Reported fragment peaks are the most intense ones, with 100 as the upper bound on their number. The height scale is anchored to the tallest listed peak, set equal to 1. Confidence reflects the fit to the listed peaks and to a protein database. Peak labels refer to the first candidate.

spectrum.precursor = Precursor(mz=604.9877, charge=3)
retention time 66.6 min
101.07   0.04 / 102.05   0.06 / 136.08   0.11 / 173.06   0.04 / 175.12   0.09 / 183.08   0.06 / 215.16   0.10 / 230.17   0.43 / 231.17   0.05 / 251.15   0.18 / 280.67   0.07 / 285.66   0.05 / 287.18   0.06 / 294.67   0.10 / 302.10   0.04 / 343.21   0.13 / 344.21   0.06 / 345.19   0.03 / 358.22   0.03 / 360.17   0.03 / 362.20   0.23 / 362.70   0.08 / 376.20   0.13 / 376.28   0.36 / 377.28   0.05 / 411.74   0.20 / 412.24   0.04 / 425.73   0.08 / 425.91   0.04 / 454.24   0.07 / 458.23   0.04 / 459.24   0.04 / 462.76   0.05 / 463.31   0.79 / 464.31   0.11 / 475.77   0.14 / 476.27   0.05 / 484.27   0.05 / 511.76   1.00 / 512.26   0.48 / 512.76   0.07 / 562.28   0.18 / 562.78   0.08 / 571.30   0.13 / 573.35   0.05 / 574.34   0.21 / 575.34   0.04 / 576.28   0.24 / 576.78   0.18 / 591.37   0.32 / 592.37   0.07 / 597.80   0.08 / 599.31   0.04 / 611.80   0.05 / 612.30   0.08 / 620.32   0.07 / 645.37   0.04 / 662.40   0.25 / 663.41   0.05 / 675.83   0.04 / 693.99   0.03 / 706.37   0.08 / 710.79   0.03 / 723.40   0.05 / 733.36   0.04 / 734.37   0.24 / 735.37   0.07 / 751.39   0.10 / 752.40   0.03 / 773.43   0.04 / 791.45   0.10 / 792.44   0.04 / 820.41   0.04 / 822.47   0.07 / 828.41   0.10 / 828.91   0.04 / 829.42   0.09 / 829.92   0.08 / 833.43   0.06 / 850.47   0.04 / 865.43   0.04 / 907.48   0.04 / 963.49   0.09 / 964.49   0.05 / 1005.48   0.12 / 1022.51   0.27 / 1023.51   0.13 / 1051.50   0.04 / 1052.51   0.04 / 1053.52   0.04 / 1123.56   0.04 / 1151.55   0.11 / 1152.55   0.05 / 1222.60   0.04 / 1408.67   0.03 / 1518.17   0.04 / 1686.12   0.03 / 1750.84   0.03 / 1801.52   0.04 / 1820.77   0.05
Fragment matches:
511.76 y(7)²⁺
376.28 y(1)
1022.51 y(7)
562.28 a(3)
571.30 y(3)-NH3
343.21 b(1)
1023.51 y(7) M+1
1005.48 y(7)-NH3
294.67 y(3)²⁺
791.45 b(5)
612.30 y(9)²⁺
377.28 y(1) M+1
645.37 y(4)
773.43 b(5)-H2O
907.48 y(6)
412.24 b(2)-H2O
358.22 y(1)-H2O
Sequence: [TMT6plex]-LSC[Carbamidomethyl]SNDDFGVLK[TMT6plex] [0.80]
Measured neutral mass: 1811.941 Da

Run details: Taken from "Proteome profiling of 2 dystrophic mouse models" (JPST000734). Taxonomy: Mus musculus. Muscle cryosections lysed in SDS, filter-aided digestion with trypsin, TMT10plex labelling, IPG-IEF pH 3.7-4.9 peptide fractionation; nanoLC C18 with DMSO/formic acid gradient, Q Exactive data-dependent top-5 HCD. Proteins were digested with trypsin. Acquisition details: instrument Q Exactive, fragmentation HCD. Fragment m/z values are accurate only to about 0.5.